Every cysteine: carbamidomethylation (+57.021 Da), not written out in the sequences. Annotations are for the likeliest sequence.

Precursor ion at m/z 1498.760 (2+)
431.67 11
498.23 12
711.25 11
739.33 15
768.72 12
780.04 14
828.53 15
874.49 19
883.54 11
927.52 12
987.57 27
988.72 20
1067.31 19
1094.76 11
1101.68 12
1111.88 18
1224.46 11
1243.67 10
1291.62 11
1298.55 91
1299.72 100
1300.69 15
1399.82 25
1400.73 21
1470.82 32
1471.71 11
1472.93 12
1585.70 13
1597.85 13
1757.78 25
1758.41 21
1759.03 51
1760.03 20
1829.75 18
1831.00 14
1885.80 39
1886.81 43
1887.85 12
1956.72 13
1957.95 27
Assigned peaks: 828.53 -> b8, 874.49 -> y7, 927.52 -> b9, 987.57 -> y8, 988.72 -> y8+i, 1094.76 -> b11-NH3, 1111.88 -> b11, 1298.55 -> y11, 1399.82 -> y12, 1400.73 -> y12+i, 1470.82 -> y13, 1471.71 -> y13+i, 1585.70 -> y14, 1597.85 -> b17, 1757.78 -> y16, 1885.80 -> y18, 1886.81 -> y18+i
Candidate sequences: {"ESILAGEQVLAGAGDDATPTLLLQAEEER": "90%"}
Molecular formula: C127H210N34O49
Monoisotopic mass: 2995.4986 Da
Intensity explained: 49%
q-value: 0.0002
Measured neutral mass: 2995.505 Da

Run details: This one is from Escherichia coli. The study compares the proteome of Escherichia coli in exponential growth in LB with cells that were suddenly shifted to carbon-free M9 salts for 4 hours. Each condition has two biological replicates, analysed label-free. Recorded for this sample: material: cells. The protease here was trypsin. Acquired on LTQ Orbitrap Elite with CID. Fragment masses are of low resolution, good to about 0.5 m/z.